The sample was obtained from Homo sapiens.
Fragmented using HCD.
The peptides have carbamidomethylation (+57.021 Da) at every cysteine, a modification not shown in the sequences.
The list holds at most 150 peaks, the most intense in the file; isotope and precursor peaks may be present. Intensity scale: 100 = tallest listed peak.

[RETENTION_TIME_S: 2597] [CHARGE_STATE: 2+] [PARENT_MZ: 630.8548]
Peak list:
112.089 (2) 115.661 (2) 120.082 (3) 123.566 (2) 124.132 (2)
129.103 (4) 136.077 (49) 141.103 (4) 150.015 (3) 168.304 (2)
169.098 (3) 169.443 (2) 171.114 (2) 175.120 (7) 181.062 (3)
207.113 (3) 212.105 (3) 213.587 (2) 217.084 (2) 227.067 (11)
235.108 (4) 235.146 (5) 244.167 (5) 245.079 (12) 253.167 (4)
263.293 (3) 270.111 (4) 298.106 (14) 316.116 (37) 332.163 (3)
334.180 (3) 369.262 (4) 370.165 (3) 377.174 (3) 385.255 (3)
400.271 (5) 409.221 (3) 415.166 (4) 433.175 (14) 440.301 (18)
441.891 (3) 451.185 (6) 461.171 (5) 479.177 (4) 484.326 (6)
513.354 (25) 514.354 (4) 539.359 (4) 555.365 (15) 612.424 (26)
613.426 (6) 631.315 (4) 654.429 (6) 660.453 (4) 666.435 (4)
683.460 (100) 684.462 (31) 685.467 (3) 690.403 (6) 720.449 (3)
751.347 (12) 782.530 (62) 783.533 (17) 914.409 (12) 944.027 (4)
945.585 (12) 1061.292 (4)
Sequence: EDAYVAVIRPK (confident, 99%)
Modified residues: none | Formula: C57H93N15O17 | Monoisotopic mass: 1259.6874 Da | Cleavages seen: 8 of 10 | Protein: Krev interaction trapped protein 1 (KRIT1, O00522) | Residues whose order the peaks leave open: E1-D2, P10-K11
Assignments: 244.167: y2 | 400.271: y3 | 513.354: y4 | 612.424: y5 | 683.460: y6 | 782.530: y7 | 945.585: y8 | 245.079: b2 | 316.116: b3 | 479.177: b4 | 129.103: y1-H2O | 666.435: y6-NH3 | 227.067: b2-H2O | 298.106: b3-H2O | 461.171: b4-H2O | 217.084: a2 | 451.185: a4 | 171.114: internal VA | 207.113: internal AY-CO | 235.108: internal AY | 334.180: internal AYV | 369.262: internal VIR | 440.301: internal AVIR | 112.089: imm(R-NH3) | 136.077: imm(Y) | 514.354: y4 isotope | 613.426: y5 isotope | 684.462: y6 isotope | 685.467: y6 2nd isotope | 783.533: y7 isotope